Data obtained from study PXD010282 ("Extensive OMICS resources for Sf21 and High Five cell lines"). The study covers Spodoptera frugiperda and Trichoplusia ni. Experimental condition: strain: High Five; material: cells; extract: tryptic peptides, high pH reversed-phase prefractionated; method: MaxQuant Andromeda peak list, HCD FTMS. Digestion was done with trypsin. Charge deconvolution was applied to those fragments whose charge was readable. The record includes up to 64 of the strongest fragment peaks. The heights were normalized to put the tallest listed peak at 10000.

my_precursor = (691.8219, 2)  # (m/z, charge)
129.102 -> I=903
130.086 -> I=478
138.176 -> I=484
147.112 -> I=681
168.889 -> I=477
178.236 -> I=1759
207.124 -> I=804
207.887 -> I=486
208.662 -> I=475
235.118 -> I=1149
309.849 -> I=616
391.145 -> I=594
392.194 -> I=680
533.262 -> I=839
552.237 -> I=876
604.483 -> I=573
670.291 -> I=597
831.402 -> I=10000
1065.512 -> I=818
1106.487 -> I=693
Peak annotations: y1-18 = 129.102, y1-17 = 130.086, y1 = 147.112, PH-28 internal = 207.124, PH internal = 235.118, y3 = 392.194, y9^2 = 533.262, b5 = 552.237, y7 = 831.402, y9 = 1065.512
Putative peptide: ESTPHPNIDNMK
P(correct): 90%
Competing matches: none
Mods: none
Protein: DNA primase large subunit (LOC113501495, A0A7E5WDG2)
Location: 179-190
Protein's organism: Trichoplusia ni
Measured neutral mass: 1381.629 Da
Residues whose order the peaks leave open: E1-T3, P4-H5, P6-D9, N10-M11